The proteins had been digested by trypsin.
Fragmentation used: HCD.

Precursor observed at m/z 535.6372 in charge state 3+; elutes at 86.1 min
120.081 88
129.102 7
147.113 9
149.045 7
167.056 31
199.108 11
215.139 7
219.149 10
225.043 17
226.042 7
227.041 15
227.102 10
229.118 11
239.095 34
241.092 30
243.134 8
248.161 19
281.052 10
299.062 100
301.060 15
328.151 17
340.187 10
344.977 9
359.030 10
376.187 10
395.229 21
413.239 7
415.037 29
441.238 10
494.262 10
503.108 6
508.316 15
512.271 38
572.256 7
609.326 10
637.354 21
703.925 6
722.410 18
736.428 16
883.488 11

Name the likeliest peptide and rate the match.
TPEIAPIFVEIFTK - confident, 99%

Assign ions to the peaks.
* 120.08 = imm F
* 129.10 = y1-H2O
* 147.11 = y1
* 199.11 = b2
* 215.14 = int(EI-CO)
* 227.10 = int(PE)
* 229.12 = int(VE)
* 243.13 = int(EI)
* 248.16 = y2
* 328.15 = b3
* 340.19 = int(PEI)
* 376.19 = int(FVE)
* 395.23 = y3
* 413.24 = a4
* 441.24 = b4
* 494.26 = b5-H2O
* 508.32 = y4
* 512.27 = b5
* 609.33 = b6
* 637.35 = y5
* 722.41 = b7
* 736.43 = y6
* 883.49 = y7